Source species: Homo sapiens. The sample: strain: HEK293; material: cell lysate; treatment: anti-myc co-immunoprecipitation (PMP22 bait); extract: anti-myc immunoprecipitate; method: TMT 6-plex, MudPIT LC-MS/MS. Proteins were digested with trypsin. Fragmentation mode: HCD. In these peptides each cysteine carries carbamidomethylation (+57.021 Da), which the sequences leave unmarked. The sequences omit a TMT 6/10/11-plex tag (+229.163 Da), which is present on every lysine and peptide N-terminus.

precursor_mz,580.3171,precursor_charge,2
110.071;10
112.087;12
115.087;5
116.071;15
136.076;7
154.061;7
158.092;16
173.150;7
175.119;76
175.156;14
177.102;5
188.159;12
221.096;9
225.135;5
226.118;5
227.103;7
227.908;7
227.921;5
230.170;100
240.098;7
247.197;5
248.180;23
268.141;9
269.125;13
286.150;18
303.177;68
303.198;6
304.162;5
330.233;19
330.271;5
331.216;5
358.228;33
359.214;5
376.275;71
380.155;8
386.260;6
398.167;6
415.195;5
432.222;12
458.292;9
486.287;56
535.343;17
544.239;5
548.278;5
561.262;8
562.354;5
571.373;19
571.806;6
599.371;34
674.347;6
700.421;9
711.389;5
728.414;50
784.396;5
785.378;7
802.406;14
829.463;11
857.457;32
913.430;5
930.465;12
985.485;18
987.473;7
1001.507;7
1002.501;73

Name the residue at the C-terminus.
R, that is, arginine.

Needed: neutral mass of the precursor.
(m/z − 1.00728) × 2 = 1158.620 Da.

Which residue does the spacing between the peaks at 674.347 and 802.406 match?
Subtraction gives 128.059, which matches the residue mass of glutamine (Q) (128.059).

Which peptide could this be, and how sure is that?
1. QQIEEQR (strong)

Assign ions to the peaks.
175.119 → y1
303.177 → y2
432.222 → y3
561.262 → y4
674.347 → y5
802.406 → y6
358.228 → b1
486.287 → b2
599.371 → b3
728.414 → b4
857.457 → b5
158.092 → y1-NH3
286.150 → y2-NH3
415.195 → y3-NH3
544.239 → y4-NH3
784.396 → y6-H2O
785.378 → y6-NH3
711.389 → b4-NH3
330.233 → a1
458.292 → a2
571.373 → a3
700.421 → a4
829.463 → a5
571.806 → prec-NH3++
112.087 → imm(R-NH3)
230.170 → whole tag

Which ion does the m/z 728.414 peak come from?
The peak at m/z 728.414 comes from b4, that is, the first 4 residues (QQIE), charge 1+.

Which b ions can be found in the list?
b1, b2, b3, b4 and b5.

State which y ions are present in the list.
y1, y2, y3, y4, y5 and y6.

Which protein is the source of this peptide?
Flotillin-1 (FLOT1, O75955), residues 247 to 253; it is shared, with other genes numbering 1.